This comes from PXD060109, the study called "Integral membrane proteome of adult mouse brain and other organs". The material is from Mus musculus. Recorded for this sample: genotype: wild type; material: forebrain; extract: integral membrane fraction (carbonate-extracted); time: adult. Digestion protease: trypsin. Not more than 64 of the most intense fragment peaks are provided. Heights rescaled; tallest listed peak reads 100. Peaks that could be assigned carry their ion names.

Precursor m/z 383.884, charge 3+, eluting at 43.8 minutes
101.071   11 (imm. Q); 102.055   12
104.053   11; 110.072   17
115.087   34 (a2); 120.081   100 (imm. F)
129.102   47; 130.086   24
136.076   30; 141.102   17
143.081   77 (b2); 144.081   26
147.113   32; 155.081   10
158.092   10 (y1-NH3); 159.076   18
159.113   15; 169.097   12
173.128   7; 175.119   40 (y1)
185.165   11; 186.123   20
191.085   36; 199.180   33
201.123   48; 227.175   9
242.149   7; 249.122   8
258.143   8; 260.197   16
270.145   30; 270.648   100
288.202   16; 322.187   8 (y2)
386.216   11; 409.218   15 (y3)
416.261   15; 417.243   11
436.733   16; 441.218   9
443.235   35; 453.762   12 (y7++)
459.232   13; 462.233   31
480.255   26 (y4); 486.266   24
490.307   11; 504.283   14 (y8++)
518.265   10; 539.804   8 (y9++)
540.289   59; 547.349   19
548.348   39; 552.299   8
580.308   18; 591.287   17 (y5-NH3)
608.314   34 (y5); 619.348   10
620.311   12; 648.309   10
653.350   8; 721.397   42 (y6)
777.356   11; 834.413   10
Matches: {"AATK[Carbamidomethyl]IQASFR": "90%"}
Chemical formula: C50H84N16O15
Calculated monoisotopic mass: 1148.6302 Da
Bonds covered: 9 of 9
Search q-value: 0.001
Protein match: Neuromodulin (Gap43, P06837)
Protein positions: 34-43
Measured neutral mass: 1148.630 Da